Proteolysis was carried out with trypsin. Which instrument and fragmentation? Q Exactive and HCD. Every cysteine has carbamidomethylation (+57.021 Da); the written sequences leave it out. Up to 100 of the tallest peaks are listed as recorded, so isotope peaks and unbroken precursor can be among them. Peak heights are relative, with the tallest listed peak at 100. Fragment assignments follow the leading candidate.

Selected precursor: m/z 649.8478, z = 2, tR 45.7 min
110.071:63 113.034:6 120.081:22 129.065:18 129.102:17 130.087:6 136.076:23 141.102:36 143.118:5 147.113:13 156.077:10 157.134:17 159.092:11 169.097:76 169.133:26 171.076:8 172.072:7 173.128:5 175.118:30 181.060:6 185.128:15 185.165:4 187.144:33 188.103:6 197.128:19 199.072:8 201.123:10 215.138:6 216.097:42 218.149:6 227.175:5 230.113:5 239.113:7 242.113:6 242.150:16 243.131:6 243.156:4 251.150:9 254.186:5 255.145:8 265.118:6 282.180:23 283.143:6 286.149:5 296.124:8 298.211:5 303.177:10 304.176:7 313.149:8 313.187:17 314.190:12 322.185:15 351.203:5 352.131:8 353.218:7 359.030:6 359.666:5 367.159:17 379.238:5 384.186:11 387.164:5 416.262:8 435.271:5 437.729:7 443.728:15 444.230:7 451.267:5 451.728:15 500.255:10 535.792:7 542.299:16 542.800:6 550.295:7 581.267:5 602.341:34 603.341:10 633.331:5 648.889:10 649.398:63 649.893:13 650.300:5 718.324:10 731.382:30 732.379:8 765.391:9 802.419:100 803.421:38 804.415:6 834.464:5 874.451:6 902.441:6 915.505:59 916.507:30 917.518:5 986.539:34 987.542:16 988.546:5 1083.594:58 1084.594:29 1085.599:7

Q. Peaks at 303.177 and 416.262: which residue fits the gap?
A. The step is 113.085; leucine or isoleucine (L/I) has residue mass 113.084 and matches it.

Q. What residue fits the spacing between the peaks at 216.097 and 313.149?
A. The interval measures 97.052 and matches proline (P), residue mass 97.053.

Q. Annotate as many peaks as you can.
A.
175.118 → y1 +R
303.177 → y2 +Q
416.262 → y3 +L
602.341 → y4 +W
731.382 → y5 +E
802.419 → y6 +A
915.505 → y7 +I
986.539 → y8 +A
1083.594 → y9 +P
542.299 → y9++
216.097 → b2 +TN
313.149 → b3 +P
384.186 → b4 +A
286.149 → y2-NH3
199.072 → b2-NH3
296.124 → b3-NH3
367.159 → b4-NH3
550.295 → b6-H2O
188.103 → a2
282.180 → int(PAI)
353.218 → int(PAIA)
387.164 → int(AEW)
159.092 → immonium W
542.800 → y9++ iso1
603.341 → y4 iso1
732.379 → y5 iso1
803.421 → y6 iso1
916.507 → y7 iso1
917.518 → y7 iso2
987.542 → y8 iso1
988.546 → y8 iso2
1084.594 → y9 iso1
1085.599 → y9 iso2

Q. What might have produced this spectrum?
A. TNPAIAEWLQR
Certainty: 0.99

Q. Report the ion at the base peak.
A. m/z 802.419 is due to y6, that is, the last 6 residues (AEWLQR), charge 1+.

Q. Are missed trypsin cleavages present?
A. No, none.

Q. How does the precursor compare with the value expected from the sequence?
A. Taking 649.8462 as the calculated m/z, the error equals +2.4 ppm.